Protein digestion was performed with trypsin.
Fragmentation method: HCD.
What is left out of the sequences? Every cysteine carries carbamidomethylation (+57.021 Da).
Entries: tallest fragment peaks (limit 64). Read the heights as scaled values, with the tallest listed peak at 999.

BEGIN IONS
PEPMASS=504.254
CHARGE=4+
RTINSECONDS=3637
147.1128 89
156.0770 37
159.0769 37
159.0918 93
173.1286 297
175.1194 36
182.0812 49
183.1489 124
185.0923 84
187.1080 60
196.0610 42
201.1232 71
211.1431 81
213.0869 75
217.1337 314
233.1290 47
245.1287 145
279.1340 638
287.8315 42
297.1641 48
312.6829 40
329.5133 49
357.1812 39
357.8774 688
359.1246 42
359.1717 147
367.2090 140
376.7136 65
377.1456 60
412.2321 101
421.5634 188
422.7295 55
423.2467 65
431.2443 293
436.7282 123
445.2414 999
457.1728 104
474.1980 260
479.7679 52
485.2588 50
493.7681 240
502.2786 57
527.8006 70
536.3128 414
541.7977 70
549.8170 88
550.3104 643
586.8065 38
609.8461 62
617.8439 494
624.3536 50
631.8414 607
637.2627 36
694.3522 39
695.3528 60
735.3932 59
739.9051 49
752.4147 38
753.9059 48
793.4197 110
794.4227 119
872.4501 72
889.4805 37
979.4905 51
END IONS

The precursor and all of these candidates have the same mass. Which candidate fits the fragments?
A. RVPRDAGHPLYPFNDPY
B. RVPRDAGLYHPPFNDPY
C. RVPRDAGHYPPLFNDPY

Option A. Series b and y, matched ions: 16 for A, 9 for B and 10 for C.

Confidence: very high, 99%
Peak labels:
182.08	y1
279.13	y2
624.35	b5
312.68	b5^2
752.41	b7
376.71	b7^2
889.48	b8
445.24	b8^2
297.16	b8^3
493.77	b9^2
329.51	b9^3
550.31	b10^2
367.21	b10^3
631.84	b11^2
421.56	b11^3
753.91	b13^2
637.26	y5-18
735.39	b7-17
872.45	b8-17
436.73	b8-17^2
485.26	b9-17^2
541.80	b10-17^2
183.15	int PL-28
185.09	int DP-28
211.14	int PL
213.09	int DP
217.13	int PF-28
245.13	int PF
359.17	int PFN
377.15	int FND
474.20	int PFND